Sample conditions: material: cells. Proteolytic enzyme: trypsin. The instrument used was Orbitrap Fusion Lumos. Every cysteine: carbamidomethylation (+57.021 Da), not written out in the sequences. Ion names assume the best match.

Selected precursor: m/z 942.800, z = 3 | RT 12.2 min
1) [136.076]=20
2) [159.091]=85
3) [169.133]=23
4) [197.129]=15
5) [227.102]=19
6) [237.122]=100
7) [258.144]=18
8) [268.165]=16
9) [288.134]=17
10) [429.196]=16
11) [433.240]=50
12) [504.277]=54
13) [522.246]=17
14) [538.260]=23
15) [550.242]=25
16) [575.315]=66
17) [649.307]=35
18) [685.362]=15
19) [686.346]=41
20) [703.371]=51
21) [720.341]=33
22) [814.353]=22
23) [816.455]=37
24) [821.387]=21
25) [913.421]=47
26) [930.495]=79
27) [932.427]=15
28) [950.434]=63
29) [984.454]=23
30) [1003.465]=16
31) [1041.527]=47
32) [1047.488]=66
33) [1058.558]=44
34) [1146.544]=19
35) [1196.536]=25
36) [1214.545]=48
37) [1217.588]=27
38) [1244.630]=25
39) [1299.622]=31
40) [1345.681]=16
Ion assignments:
ion	m/z
y4	433.240
y5	504.277
y6	575.315
y7	703.371
y8	816.455
y9	930.495
y10	1058.558
y11	1244.630
y12	1345.681
b6	814.353
b7	913.421
b8	984.454
b10	1214.545
y2-NH3	258.144
y7-H2O	685.362
y7-NH3	686.346
y10-NH3	1041.527
b10-H2O	1196.536
b22-NH3 2+	1217.588
a2	237.122
internal PV-CO	169.133
internal PV	197.129
internal PE	227.102
internal PVA	268.165
internal TW	288.134
internal PEWH	550.242
internal PEWHV	649.307
internal PEWHVA	720.341
Imm-Y	136.076
Imm-W	159.091
Proposed peptide: TYPEWHVATEPVATWQNIQAAGTQK, 99%
Calculated mass: 2825.3773 Da; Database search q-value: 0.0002; Observed mass: 2825.378 Da; Stretches of unproven order: T1-H6, T9-E10, P11-A13, G22-K25